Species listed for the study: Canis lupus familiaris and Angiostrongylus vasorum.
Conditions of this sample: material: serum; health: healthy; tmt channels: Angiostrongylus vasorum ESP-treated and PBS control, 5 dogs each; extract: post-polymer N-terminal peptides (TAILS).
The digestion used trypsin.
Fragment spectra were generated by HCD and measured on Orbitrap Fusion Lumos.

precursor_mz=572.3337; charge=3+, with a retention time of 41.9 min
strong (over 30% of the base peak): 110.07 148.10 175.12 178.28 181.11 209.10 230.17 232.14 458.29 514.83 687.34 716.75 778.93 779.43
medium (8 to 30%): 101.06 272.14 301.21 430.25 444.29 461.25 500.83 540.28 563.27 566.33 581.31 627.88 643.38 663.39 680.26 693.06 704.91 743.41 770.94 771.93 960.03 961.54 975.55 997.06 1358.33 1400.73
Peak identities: 175.12: y(1), 230.17: whole tag, 272.14: y(2)-17, 301.21: b(1), 430.25: b(2), 458.29: b(4)^2, 461.25: y(4), 514.83: b(5)^2, 566.33: precursor-18^3, 627.88: b(7)^2, 643.38: y(9)^2, 663.39: b(8)^2, 687.34: y(6), 704.91: b(9)-18^2, 770.94: b(10)^2
Top candidate: (+229.16)-AEQK(+229.16)IPEATNR - 99%
Modified residues: a TMT 6/10/11-plex tag on the N-terminus and a TMT 6/10/11-plex tag on K4
Elemental formula: C68[13C]8H129N19[15N]2O23
Monoisotopic mass: 1713.9779 Da
Explained intensity: 35%
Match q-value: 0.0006